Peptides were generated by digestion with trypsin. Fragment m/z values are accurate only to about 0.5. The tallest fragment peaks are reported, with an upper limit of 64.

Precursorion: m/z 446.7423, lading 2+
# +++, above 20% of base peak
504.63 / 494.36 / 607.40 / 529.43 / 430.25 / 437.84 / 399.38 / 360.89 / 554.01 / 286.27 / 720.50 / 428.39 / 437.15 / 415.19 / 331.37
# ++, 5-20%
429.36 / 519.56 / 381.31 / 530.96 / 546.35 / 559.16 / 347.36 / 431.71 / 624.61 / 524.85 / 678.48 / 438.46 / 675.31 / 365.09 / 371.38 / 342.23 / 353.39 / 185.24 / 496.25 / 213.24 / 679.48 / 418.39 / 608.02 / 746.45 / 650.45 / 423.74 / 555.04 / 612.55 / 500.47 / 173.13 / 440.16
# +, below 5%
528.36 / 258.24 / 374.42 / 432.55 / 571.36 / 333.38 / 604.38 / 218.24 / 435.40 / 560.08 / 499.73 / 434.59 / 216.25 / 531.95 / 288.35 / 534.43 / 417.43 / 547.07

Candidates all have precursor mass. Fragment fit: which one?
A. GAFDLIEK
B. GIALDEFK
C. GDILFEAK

Chosen: C (GDILFEAK). The b and y ion matches total 3 for A, 2 for B and 13 for C.

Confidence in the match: 99%
Annotated peaks: 218.24 = y2, 347.36 = y3, 494.36 = y4, 607.40 = y5, 720.50 = y6, 360.89 = y6^2+, 173.13 = b2, 286.27 = b3, 399.38 = b4, 546.35 = b5, 675.31 = b6, 746.45 = b7, 381.31 = b4-18, 528.36 = b5-18, 258.24 = a3, 437.84 = parent-18^2+